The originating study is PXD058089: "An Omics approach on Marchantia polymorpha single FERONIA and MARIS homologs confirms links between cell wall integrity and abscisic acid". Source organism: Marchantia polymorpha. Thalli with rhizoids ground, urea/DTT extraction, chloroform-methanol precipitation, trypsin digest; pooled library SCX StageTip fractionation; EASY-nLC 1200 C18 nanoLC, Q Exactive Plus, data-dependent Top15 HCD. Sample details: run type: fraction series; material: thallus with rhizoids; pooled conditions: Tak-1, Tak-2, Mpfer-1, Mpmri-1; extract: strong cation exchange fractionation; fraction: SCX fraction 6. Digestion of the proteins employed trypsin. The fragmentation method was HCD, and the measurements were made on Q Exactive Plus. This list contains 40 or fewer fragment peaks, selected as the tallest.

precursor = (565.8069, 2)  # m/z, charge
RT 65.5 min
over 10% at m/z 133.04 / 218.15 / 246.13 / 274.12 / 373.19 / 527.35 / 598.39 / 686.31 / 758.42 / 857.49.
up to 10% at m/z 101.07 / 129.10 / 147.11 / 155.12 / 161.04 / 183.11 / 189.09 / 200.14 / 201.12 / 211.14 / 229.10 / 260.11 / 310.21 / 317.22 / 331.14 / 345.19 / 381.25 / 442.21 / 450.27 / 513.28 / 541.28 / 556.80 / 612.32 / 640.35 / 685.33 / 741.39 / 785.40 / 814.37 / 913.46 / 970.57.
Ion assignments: y1-18 (129.10) | a1 (133.04) | y1 (147.11) | y2-18 (200.14) | y2-17 (201.12) | int(PL) (211.14) | y2 (218.15) | a2 (246.13) | int(VC[Carbamidomethyl]) (260.11) | b2 (274.12) | int(PLV) (310.21) | y3 (317.22) | int(VC[Carbamidomethyl]A) (331.14) | a3 (345.19) | b3 (373.19) | int(APLV) (381.25) | int(C[Carbamidomethyl]APL) (442.21) | y5 (527.35) | parent-18^2+ (556.80) | y6 (598.39) | y7-17 (741.39) | y7 (758.42) | y8 (857.49) | b8 (913.46) | y9 (970.57)
Peptide: C[Carbamidomethyl]LVC[Carbamidomethyl]APLVAK, probability 0.99
Modified residues: carbamidomethylation on C1 and carbamidomethylation on C4
Molecular formula: C49H87N13O13S2
Precursor error: +0.4 ppm
Explained intensity: 83%
Precursor neutral mass: 1129.599 Da